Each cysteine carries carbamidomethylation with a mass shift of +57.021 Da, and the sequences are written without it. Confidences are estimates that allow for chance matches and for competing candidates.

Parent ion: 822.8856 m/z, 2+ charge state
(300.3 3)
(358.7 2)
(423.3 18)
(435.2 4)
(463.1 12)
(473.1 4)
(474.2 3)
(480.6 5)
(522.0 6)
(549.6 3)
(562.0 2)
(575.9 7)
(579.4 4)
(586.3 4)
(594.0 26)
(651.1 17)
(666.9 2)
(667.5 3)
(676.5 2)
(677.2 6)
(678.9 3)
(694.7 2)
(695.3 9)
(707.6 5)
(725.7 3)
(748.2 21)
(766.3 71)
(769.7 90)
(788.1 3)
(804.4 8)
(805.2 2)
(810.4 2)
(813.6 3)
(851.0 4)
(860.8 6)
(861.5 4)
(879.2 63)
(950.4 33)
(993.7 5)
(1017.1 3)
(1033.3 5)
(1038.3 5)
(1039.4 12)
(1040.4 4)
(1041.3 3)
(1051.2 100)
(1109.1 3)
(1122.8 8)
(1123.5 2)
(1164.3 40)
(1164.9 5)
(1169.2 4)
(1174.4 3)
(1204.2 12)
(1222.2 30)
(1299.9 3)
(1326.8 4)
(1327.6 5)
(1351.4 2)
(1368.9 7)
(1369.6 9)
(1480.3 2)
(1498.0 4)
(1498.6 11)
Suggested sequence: DDSYITALDEVFEK
Assignment confidence: high, 99%
Mods: none | Molecular formula: C73H109N15O28 | Calculated mass: 1643.7566 Da | Precursor mass error: -0.0 ppm | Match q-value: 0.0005 | Neutral mass: 1643.757 Da | Order not shown by the fragments: D1-S3
Ion assignments: 1051.2 is y9; 766.3 is y6; 879.2 is y7; 1164.3 is y10; 950.4 is y8; 1222.2 is b11; 594.0 is b5; 748.2 is b7-H2O or y6-H2O; 423.3 is y3; 651.1 is y5; 1204.2 is b11-H2O; 463.1 is b4-H2O; 1498.6 is b13; 1369.6 is b12; 695.3 is b6; 575.9 is b5-H2O; 522.0 is y4; 677.2 is b6-H2O; 1033.3 is y9-H2O; 1327.6 is y11; 1351.4 is b12-H2O

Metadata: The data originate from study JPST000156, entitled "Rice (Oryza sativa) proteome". The origin of the sample is Oryza sativa. Sample conditions: material: undifferentiated cultured cells; extract: tryptic digest; fraction: SCX fraction 2. Proteolytic enzyme: trypsin. MS instrument: LTQ Orbitrap. Fragment masses are of low resolution, good to about 0.5 m/z.